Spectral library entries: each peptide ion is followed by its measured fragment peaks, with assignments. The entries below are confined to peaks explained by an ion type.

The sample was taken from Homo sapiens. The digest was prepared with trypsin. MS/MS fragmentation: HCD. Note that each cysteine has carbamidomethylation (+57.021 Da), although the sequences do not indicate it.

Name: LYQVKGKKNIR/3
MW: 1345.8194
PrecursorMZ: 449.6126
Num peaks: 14
101.071 21 imm. Q
136.075 100 imm. Y
157.109 20 y(1)-18
175.119 23 y(1)
249.159 57 a(2)
270.194 13 y(2)-18
411.920 14 y(10)(3+)
422.279 19 y(7)(2+)
471.813 20 y(8)(2+)
527.333 63 y(9)-17(2+)
535.843 34 y(9)(2+)
617.374 74 y(10)(2+)
715.456 39 y(6)
843.549 21 y(7)
Confidence: 0.99

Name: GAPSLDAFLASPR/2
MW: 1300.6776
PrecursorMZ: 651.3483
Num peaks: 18
101.072 12 a(2)
120.081 100 imm. F
129.066 6 b(2)
157.098 16 int. PS-28
167.082 17 int. PS-18
175.119 11 y(1)
185.092 25 int. PS
255.146 8 y(2)-17
272.173 8 y(2)
359.204 13 y(3)
413.204 20 int. PSLD
430.242 18 y(4)
543.328 16 y(5)
690.394 28 y(6)
761.433 31 y(7)
876.463 40 y(8)
989.546 20 y(9)
1076.578 24 y(10)
Confidence: 0.99

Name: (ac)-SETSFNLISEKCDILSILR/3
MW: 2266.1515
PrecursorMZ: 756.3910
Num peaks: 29
102.055 100 a(1)
120.081 76 imm. F
130.050 69 b(1)
175.118 40 y(1)
228.133 17 int. NL
241.080 84 b(2)-18
259.092 18 b(2)
262.117 33 int. FN
342.128 45 b(3)-18
349.147 18 int. SFN
360.136 12 b(3)
375.200 30 int. FNL
429.160 50 b(4)-18
488.316 51 y(4)
601.401 66 y(5)
667.361 66 y(11)(2+)
714.484 41 y(6)
723.899 46 y(12)(2+)
780.440 13 y(13)(2+)
829.507 33 y(7)
837.455 39 y(14)(2+)
911.004 68 y(15)(2+)
954.503 45 y(16)(2+)
955.006 61 y(16)(2+) isotope
989.549 71 y(8)
1005.027 47 y(17)(2+)
1117.629 18 y(9)
1333.708 88 y(11)
1446.778 35 y(12)
Confidence: 0.99

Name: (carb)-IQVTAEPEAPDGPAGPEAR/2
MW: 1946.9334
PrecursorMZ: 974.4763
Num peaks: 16
175.119 10 y(1)
285.156 40 b(2)
384.223 30 b(3)
401.206 3 int. VTAE
467.261 26 b(4)-18
485.272 19 b(4)
529.263 13 y(5)
538.298 44 b(5)-18
556.312 4 b(5)
632.296 5 y(13)(2+)
754.388 22 y(8)
966.459 30 y(10)
1263.597 100 y(13)
1392.620 21 y(14)
1463.673 12 y(15)
1564.734 12 y(16)
Confidence: 0.99